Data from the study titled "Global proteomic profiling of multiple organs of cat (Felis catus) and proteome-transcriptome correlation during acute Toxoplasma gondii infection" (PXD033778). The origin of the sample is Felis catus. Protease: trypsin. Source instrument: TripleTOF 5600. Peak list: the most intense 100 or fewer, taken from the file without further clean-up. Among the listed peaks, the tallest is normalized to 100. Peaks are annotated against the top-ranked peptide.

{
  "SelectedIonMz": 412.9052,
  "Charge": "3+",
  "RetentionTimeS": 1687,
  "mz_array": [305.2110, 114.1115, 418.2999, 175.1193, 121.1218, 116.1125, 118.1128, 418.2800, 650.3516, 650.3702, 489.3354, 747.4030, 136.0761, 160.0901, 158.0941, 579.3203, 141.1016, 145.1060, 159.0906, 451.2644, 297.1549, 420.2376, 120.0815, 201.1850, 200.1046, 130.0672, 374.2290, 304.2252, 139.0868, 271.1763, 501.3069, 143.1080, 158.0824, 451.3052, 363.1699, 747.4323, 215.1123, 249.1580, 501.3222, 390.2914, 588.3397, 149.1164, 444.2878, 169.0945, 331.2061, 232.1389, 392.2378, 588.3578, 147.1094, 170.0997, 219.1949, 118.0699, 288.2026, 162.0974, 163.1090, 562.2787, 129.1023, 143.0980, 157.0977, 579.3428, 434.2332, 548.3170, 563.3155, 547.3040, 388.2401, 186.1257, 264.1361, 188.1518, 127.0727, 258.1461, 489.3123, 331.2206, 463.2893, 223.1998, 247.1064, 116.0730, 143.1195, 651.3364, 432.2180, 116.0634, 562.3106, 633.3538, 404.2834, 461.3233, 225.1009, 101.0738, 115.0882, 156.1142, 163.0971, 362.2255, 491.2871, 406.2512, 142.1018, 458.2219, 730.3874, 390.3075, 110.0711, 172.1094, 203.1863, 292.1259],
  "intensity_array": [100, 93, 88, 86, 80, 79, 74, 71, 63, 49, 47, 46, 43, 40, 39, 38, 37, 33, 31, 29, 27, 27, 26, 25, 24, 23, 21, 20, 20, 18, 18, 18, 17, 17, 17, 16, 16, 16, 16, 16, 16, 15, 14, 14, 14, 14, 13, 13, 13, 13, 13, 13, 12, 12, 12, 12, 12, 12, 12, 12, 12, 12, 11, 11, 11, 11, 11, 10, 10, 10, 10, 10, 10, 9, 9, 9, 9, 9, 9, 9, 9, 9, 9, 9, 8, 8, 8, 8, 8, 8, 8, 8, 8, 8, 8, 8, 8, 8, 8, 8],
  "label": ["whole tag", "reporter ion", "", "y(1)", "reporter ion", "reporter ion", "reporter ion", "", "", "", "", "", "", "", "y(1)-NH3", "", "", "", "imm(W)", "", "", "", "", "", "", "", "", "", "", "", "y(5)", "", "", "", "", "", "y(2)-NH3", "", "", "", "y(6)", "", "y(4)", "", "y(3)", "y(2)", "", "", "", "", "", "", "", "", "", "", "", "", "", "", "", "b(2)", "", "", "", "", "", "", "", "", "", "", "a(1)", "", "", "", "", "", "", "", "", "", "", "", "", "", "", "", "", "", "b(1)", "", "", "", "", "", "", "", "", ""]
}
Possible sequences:
#1 [iTRAQ8plex]-WGTSGLVGR | 90%
Molecular formula: C48[13C]7H89N16[15N]O15; Calculated mass: 1235.6929 Da; Precursor error: +0.7 ppm; Intensity explained: 32%; Protein's organism: Felis catus; Precursor neutral mass: 1235.694 Da; Order not fixed by the main ion series: none